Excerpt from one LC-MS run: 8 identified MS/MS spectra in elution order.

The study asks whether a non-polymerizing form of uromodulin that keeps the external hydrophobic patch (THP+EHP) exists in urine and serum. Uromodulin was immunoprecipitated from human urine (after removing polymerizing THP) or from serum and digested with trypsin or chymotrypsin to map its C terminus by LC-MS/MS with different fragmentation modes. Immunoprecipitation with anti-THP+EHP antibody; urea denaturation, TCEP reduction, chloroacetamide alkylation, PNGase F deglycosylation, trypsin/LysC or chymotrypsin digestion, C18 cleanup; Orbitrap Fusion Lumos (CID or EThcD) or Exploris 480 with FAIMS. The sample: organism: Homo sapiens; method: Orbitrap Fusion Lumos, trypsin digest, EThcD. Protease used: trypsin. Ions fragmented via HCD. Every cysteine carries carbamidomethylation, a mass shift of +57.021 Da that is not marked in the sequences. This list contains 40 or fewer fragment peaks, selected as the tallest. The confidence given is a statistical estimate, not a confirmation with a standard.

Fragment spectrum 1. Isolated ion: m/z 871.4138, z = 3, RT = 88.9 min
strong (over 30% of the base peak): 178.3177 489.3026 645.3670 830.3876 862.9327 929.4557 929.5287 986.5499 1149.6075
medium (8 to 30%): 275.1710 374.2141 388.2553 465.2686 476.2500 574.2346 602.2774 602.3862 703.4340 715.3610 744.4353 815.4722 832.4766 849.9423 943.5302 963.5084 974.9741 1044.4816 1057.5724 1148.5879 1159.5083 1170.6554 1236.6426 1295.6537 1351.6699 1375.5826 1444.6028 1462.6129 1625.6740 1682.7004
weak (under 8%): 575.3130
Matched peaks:
275.1710,y2
388.2553,y3
489.3026,y4
602.3862,y5
703.4340,y6
832.4766,y7
929.5287,y8
465.2686,y8++
986.5499,y9
1149.6075,y10
575.3130,y10++
1236.6426,y11
1351.6699,y12
602.2774,b6
715.3610,b7
830.3876,b8
929.4557,b9
1044.4816,b10
1159.5083,b11
1375.5826,b13
1462.6129,b14
1625.6740,b15
1682.7004,b16
1444.6028,b14-H2O
ID: KGTDAELDVDDTDSYGPETITLQK as its M+1 isotope (99%)
Theoretical neutral mass: 2610.2185 Da | Cleavages seen: 17 of 23 | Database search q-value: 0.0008

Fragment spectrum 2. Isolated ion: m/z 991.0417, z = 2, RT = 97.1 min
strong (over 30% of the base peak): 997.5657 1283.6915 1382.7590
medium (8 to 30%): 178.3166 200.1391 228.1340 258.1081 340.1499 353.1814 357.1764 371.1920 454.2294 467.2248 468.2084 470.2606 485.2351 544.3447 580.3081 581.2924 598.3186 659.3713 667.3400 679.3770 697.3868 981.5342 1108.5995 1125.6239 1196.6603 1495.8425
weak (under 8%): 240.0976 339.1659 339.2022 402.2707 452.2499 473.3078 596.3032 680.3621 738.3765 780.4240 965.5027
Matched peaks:
402.2707,y4
473.3078,y5
544.3447,y6
659.3713,y7
997.5657,y10
1125.6239,y11
1196.6603,y12
1283.6915,y13
1382.7590,y14
1495.8425,y15
228.1340,b2
357.1764,b3
485.2351,b4
598.3186,b5
697.3868,b6
1108.5995,y11-NH3
339.1659,b3-H2O
340.1499,b3-NH3
467.2248,b4-H2O
468.2084,b4-NH3
580.3081,b5-H2O
581.2924,b5-NH3
679.3770,b6-H2O
680.3621,b6-NH3
965.5027,b9-H2O
200.1391,a2
981.5342,parent-H2O++
240.0976,internal EQ-H2O
258.1081,internal EQ
339.2022,internal PQI
353.1814,internal EQL-H2O
371.1920,internal EQL
454.2294,internal PQID
470.2606,internal VEQL
596.3032,internal PQIDAA
ID: QVEQLVSAQPQIDAAALAK as its M+1 isotope (99%)
Theoretical neutral mass: 1979.0688 Da | Cleavages seen: 12 of 18 | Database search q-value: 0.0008

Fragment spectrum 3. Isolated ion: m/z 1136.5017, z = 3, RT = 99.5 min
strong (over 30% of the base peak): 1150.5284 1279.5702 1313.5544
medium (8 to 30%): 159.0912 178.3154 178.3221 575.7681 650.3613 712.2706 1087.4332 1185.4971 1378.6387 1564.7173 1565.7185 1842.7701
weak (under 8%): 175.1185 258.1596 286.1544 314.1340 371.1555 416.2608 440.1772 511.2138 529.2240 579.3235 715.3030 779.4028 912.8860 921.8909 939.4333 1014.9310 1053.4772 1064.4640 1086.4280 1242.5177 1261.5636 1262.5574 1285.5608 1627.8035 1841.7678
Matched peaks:
175.1185,y1
416.2608,y3
579.3235,y4
650.3613,y5
779.4028,y6
939.4333,y7
1053.4772,y8
1150.5284,y9
575.7681,y9++
1279.5702,y10
1378.6387,y11
1564.7173,y12
712.2706,b6
1086.4280,b9
1185.4971,b10
1242.5177,b11
1313.5544,b12
1841.7678,b18
1261.5636,y10-H2O
1285.5608,a12
258.1596,internal WV-CO
286.1544,internal WV
314.1340,internal PTD
371.1555,internal PTDG
529.2240,internal PTDGSA
159.0912,immonium W
1087.4332,b9 isotope
1262.5574,y10-H2O isotope
1565.7185,y12 isotope
1842.7701,b18 isotope
ID: VADCEHPNYVGAPTDGSAWVEPNCEAYQIR as its M+2 isotope (99%)
Theoretical neutral mass: 3404.4826 Da | Cleavages seen: 16 of 29 | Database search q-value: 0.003

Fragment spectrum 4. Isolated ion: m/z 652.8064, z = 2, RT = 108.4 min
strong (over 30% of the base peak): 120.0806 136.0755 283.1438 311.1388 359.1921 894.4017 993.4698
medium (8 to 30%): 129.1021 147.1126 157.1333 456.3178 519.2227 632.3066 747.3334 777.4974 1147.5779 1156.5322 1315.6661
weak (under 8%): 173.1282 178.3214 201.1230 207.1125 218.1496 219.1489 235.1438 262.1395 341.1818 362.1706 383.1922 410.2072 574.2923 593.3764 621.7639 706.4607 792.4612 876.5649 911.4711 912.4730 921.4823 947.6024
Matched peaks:
147.1126,y1
262.1395,y2
359.1921,y3
519.2227,y4
632.3066,y5
747.3334,y6
894.4017,y7
993.4698,y8
1156.5322,y9
311.1388,b2
410.2072,b3
129.1021,y1-H2O
341.1818,y3-H2O
283.1438,a2
362.1706,internal VFD
120.0806,immonium F
136.0755,immonium Y
ID: FYVFDLCPDK as its M+1 isotope (99%)
Theoretical neutral mass: 1302.5955 Da | Cleavages seen: 9 of 9 | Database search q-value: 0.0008

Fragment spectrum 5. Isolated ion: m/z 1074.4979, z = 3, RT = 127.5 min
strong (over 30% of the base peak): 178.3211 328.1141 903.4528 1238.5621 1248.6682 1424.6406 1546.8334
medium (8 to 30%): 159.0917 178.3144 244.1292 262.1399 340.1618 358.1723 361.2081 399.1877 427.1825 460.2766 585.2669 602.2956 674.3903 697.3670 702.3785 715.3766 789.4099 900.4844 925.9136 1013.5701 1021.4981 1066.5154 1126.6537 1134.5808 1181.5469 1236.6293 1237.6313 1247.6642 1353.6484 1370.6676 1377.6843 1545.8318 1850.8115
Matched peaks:
262.1399,y2
361.2081,y3
460.2766,y4
702.3785,y7
789.4099,y8
903.4528,y9
1066.5154,y10
1181.5469,y11
1238.5621,y12
1424.6406,y13
1850.8115,y17
925.9136,y17++
358.1723,b3
602.2956,b5
715.3766,b6
1370.6676,b13
244.1292,y2-H2O
340.1618,b3-H2O
585.2669,b5-NH3
697.3670,b6-H2O
1353.6484,b13-NH3
328.1141,internal PDD
427.1825,internal PDDV
159.0917,immonium W
ID: QTQPFIGINNEGAPDDVWGDYNSGGQVVDK as its M+1 isotope (85%)
Theoretical neutral mass: 3219.4745 Da | Cleavages seen: 14 of 29 | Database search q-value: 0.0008

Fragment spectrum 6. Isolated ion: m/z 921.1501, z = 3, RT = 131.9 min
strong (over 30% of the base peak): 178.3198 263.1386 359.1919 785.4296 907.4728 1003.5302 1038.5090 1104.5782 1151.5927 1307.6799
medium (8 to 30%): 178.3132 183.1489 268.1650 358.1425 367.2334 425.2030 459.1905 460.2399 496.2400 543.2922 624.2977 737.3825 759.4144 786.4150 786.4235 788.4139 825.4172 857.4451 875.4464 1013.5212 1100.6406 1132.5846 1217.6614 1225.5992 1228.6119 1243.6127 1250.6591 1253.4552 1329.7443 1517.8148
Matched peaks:
359.1919,y3
460.2399,y4
788.4139,y7
875.4464,y8
1038.5090,y9
1151.5927,y10
1250.6591,y11
1307.6799,y12
1517.8148,y14
759.4144,y14++
785.4296,b9
1013.5212,b11
1243.6127,b13
1225.5992,b13-H2O
268.1650,internal GLP
358.1425,internal PME
367.2334,internal PIGV
459.1905,internal PMET
543.2922,internal PFAGGL
ID: GGKPFAGGLPMETPIGVIYSTNITPDK as its M+1 isotope (90%)
Theoretical neutral mass: 2759.4204 Da | Cleavages seen: 11 of 26 | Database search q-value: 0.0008

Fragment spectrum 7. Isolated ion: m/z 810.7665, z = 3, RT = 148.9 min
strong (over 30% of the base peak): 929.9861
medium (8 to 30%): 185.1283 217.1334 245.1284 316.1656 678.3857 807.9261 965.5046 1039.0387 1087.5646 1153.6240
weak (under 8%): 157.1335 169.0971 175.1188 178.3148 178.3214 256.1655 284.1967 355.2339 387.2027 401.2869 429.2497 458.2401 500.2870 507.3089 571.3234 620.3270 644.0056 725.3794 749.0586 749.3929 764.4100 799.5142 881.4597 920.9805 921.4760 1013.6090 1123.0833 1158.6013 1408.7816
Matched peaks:
175.1188,y1
401.2869,y3
799.5142,y6
1013.6090,y8
507.3089,y8++
678.3857,y11++
764.4100,y13++
807.9261,y14++
881.4597,y15++
929.9861,y16++
965.5046,y17++
1039.0387,y18++
1087.5646,y19++
725.3794,y19+++
1123.0833,y20++
749.0586,y20+++
1158.6013,y21++
185.1283,b2
256.1655,b3
500.2870,b5
571.3234,b6
920.9805,y16-H2O++
921.4760,y16-NH3++
157.1335,a2
169.0971,internal AP
217.1334,internal PF-CO
245.1284,internal PF
316.1656,internal APF
387.2027,internal AAPF
749.3929,y20+++ isotope
ID: LAAPFAPFSGDLNDVDRLEIIR as its M+1 isotope (99%)
Theoretical neutral mass: 2428.2751 Da | Cleavages seen: 14 of 21 | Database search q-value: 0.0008

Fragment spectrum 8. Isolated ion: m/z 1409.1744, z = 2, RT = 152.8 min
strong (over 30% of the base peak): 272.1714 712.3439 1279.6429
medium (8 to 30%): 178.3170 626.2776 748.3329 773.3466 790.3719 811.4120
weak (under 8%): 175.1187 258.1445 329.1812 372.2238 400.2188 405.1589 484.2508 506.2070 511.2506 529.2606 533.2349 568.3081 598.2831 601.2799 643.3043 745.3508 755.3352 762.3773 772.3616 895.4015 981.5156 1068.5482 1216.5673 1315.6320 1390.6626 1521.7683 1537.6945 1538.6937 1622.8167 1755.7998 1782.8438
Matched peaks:
175.1187,y1
272.1714,y2
484.2508,y4
712.3439,y6
811.4120,y7
981.5156,y9
1068.5482,y10
1279.6429,y12
1521.7683,y14
1622.8167,y15
1782.8438,y16
258.1445,b3
329.1812,b4
400.2188,b5
529.2606,b6
643.3043,b7
790.3719,b8
1537.6945,b14
511.2506,b6-H2O
626.2776,b7-NH3
772.3616,b8-H2O
773.3466,b8-NH3
372.2238,a5
762.3773,a8
405.1589,internal PFC
506.2070,internal PFCT
568.3081,internal PNSGIV
748.3329,internal PFCTIE
1538.6937,b14 isotope
ID: SGIAAENFPFCTIEPNSGIVPMPDPR as its M+1 isotope (99%)
Theoretical neutral mass: 2815.3309 Da | Cleavages seen: 17 of 25 | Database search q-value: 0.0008